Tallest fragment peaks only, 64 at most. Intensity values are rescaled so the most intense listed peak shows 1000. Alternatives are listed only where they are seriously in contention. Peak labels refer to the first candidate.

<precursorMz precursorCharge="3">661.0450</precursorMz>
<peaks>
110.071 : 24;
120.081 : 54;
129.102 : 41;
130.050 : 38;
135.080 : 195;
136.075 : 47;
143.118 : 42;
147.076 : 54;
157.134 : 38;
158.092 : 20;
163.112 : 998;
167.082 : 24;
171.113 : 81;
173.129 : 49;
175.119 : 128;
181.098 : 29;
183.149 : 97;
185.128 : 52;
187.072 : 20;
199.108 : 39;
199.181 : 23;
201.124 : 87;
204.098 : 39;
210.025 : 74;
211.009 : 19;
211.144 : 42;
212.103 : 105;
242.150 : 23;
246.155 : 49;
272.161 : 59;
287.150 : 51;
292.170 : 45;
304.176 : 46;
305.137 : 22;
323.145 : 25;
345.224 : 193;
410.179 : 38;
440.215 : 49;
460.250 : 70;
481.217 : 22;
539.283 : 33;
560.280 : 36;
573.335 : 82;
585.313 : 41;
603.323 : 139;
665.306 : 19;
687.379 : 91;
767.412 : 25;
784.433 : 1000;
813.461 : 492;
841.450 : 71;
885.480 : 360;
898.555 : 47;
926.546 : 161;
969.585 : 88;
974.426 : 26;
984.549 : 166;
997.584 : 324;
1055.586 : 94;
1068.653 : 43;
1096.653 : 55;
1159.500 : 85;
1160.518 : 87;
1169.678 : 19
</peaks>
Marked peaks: {"175.119": "y(1)", "246.155": "y(2)", "345.224": "y(3)", "460.250": "y(4)", "573.335": "y(5)", "687.379": "y(6)", "784.433": "y(7)", "885.480": "y(8)", "984.549": "y(9)", "1055.586": "y(10)", "304.176": "b(2)", "603.323": "b(5)", "813.461": "b(7)", "926.546": "b(8)", "997.584": "b(9)", "1096.653": "b(10)", "158.092": "y(1)-NH3", "767.412": "y(7)-NH3", "287.150": "b(2)-NH3", "585.313": "b(5)-H2O", "898.555": "a(8)", "969.585": "a(9)", "1068.653": "a(10)", "143.118": "internal AV-CO", "157.134": "internal LA-CO", "171.113": "internal AV", "173.129": "internal VT-CO", "181.098": "internal PT-H2O", "183.149": "internal PI-CO", "185.128": "internal LA", "199.108": "internal PT", "201.124": "internal VT", "211.144": "internal PI", "212.103": "internal PN", "272.161": "internal AVT", "440.215": "internal PNID", "539.283": "internal PNIDV", "120.081": "Imm-F"}
Sequence: FRPTTPILAVTPNIDVAR (confident, 99%)
Molecular formula: C90H149N25O25
Monoisotopic mass: 1980.1156 Da
Backbone bonds with an ion: 13 of 17
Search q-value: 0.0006
Protein's organism: Synechococcus elongatus
Observed mass: 1980.113 Da

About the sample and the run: Sample source (organism): Synechococcus elongatus PCC 7942 = FACHB-805. Recorded for this sample: strain: PCC 7942; material: cells; genotype: sucrose export strain (CscB-SPS); extract: streptavidin-enriched biotinylated proteins; comparison: RpaA-APEX2 bait versus parent strain without fusion. Peptides were generated by digestion with trypsin. Analysis was carried out on Q Exactive. Processing: isotope clusters collapsed and converted to charge 1; other peaks left as measured.